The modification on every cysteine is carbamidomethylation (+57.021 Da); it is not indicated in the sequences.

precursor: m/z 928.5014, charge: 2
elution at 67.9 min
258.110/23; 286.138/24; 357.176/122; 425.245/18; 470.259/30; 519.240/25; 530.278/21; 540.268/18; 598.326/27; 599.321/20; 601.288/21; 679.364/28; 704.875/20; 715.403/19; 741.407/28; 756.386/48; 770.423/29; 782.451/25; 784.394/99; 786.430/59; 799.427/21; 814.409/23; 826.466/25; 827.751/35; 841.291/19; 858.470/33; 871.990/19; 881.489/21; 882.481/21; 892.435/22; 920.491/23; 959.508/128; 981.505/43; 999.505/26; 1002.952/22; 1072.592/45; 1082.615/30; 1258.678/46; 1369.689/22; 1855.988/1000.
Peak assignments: b3+ (286.138), b4+ (357.176), b5+ (470.259), b6+ (598.326), y13-H2O++ (741.407), b7+ (784.394), y15-H2O++ (826.466), y8+ (858.470), y9+ (959.508), b9-NH3+ (981.505), y10+ (1072.592), y11+ (1258.678), y12-NH3+ (1369.689), precursor+ (1855.988)
Putative peptide: DAVALQWLTPAQTADKK, 0.90
Modified residues: none | Molecular formula: C83H134N22O26 | Theoretical neutral mass: 1854.9840 Da | Mass error: +2.3 ppm | Intensity explained: 72% | Backbone bonds with an ion: 7 of 16 | From protein: Aminopeptidase N (SAMN05444388_101383, A0A1M5GEV9) | Species: Flavobacterium johnsoniae | Measured neutral mass: 1854.988 Da | Stretches of unproven order: D1-V3, P10-K17

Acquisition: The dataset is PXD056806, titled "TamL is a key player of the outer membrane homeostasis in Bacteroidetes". The sample derives from Flavobacterium johnsoniae. Conditions of this sample: medium: CYE medium. Enzyme: trypsin. Instrument used: timsTOF Pro.